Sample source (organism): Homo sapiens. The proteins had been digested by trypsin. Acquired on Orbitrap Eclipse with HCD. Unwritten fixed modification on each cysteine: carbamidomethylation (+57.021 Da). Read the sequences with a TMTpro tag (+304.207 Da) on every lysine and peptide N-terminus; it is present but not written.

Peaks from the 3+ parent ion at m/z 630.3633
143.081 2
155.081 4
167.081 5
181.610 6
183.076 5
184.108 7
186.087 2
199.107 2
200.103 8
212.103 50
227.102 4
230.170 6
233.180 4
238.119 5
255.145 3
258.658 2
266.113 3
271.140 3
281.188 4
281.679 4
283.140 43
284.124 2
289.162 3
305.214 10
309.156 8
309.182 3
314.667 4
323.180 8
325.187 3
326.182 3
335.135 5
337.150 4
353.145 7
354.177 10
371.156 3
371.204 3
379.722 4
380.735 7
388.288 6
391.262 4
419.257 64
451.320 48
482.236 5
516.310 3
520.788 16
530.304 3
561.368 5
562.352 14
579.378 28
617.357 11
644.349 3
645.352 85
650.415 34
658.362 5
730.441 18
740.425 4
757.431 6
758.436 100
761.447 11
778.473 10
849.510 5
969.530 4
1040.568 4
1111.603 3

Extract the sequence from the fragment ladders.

The precursor appears at m/z 630.3633 with charge 3+; its neutral mass is 1888.068 Da.

The y ions, taken from the C-terminus, build up from water plus a proton (19.018):
y1 451.320: +432.302 = K(+304.21)
y2 579.378: +128.058 = Q
y3 650.415: +71.037 = A
y4 778.473: +128.058 = Q
y5 849.510: +71.037 = A
From the final y ion to the whole peptide (MH+): 1039.57 = an unresolved gap

Beginning at a proton (1.007), read the b ions from the N-terminus:
b1 419.257: +418.250 = N with the terminal +304.21
b2 516.310: +97.053 = P
b3 645.352: +129.042 = E
b4 758.436: +113.084 = L/I
b6 969.530: +211.094 = possibly N + P
b7 1040.568: +71.038 = A
b8 1111.603: +71.035 = A

The steps fix NPEL[211.094 Da]AAQAQK, where a mass stands for residues that they leave open. Mass does not tell L from I, so L stands for either.

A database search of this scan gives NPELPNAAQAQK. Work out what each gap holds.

The gap of 211.094 is PN, calculated 211.096.
Its calculated mass is 1888.066 Da, and the precursor gives 1888.068.

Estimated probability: 99%
Peaks accounted for: 451.320 [y1], 579.378 [y2], 650.415 [y3], 778.473 [y4], 849.510 [y5], 419.257 [b1], 516.310 [b2], 645.352 [b3], 758.436 [b4], 969.530 [b6], 1040.568 [b7], 1111.603 [b8], 561.368 [y2-H2O], 562.352 [y2-NH3], 281.679 [y2-NH3++], 761.447 [y4-NH3], 740.425 [b4-H2O], 391.262 [a1], 617.357 [a3], 730.441 [a4], 143.081 [int AA], 184.108 [int PN-CO], 186.087 [int NA], 199.107 [int PE-CO], 200.103 [int AQ], 212.103 [int PN], 227.102 [int PE], 271.140 [int AAQ], 283.140 [int PNA], 325.187 [int LPN], 354.177 [int PNAA], 482.236 [int PNAAQ], 305.214 [cleaved tag]